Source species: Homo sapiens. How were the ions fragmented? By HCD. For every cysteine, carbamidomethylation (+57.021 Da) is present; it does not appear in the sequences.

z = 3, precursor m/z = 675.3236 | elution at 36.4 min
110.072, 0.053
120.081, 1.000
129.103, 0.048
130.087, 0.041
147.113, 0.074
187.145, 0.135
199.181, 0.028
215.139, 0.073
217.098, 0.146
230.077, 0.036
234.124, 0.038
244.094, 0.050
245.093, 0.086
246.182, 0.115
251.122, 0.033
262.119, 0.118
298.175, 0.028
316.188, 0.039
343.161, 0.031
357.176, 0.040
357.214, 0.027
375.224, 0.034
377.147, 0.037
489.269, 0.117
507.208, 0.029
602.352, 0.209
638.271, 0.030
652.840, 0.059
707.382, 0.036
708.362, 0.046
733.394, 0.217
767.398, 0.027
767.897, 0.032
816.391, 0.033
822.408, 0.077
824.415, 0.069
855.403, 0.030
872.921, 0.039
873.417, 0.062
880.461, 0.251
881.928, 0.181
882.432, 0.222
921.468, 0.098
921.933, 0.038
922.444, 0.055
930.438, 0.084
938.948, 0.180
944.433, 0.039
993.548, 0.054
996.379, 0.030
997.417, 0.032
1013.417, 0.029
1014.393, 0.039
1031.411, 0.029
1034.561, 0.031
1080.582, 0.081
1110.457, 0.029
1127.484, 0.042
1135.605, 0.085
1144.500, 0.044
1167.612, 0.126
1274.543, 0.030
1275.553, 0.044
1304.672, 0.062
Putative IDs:
#1 FNN[+0.9840]NTQHSSLFMLNEVK | 98%
Mass error: +1.0 ppm; Intensity explained: 77%; Organism: Homo sapiens; Neutral mass: 2022.949 Da; Order not shown by the fragments: T5-Q6
What each peak is: 120.081 -> imm(F); 880.461 -> y7; 882.432 -> y15^2 13C; 733.394 -> y6; 602.352 -> y5; 881.928 -> y15^2; 938.948 -> y16^2; 1167.612 -> y10; 262.119 -> b2; 489.269 -> y4; 246.182 -> y2; 245.093 -> b2-17; 1080.582 -> y9; 147.113 -> y1; 824.415 -> y14^2; 873.417 -> y15-17^2; 1304.672 -> y11; 652.840 -> y11^2; 993.548 -> y8; 110.072 -> imm(H); 244.094 -> internal NE; 129.103 -> y1-18; 708.362 -> y12-17^2; 1144.500 -> b10; 1275.553 -> b11-17 13C; 1127.484 -> b10-17; 130.087 -> y1-17; 357.176 -> internal LNE; 1014.393 -> b9-17; 872.921 -> y15-18^2; 234.124 -> a2; 377.147 -> b3; 230.077 -> internal NN[+0.9840]; 375.224 -> y3; 767.897 -> y13^2 13C; 343.161 -> internal NEV; 1274.543 -> b11-17; 507.208 -> b9-18^2; 1013.417 -> b9-18; 357.214 -> y3-18; 767.398 -> y13^2